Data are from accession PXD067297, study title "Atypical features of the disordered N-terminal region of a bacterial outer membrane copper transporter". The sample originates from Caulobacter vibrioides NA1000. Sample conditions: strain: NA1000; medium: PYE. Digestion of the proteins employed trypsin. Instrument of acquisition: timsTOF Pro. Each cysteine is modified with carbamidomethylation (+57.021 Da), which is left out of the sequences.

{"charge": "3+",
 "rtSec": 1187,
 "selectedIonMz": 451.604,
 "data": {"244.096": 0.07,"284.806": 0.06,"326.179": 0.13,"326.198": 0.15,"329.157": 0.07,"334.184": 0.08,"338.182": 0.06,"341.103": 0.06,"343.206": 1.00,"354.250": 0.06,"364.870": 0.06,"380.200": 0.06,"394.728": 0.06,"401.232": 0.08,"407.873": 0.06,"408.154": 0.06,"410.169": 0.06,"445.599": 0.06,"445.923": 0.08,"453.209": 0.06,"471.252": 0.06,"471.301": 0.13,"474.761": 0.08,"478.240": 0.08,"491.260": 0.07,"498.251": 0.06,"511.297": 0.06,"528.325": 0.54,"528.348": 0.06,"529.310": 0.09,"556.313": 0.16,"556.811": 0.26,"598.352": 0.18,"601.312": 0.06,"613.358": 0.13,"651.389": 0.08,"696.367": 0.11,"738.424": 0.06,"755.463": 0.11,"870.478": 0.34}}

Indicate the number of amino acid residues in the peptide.
It has 12 residues.

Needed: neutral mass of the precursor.
From (m/z − 1.00728) × 3 we get 1351.790 Da.

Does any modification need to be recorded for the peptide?
No modification to report.

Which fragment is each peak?
343.206 = y3 +PAR, 471.301 = y4 +K, 528.325 = y5 +G, 870.478 = y8 +DNL, 556.313 = y10^2 +LQ, 598.352 = b5, 326.179 = y3-17, 511.297 = y5-17, 738.424 = y7-17, 491.260 = y9-17^2, 445.599 = parent-18^3, 445.923 = parent-17^3

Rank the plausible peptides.
1. KLLQDNLGKPAR	very strong, 99%

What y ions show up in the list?
y3, y4, y5, y8 and y10.

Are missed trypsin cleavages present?
Yes, 1: after K1.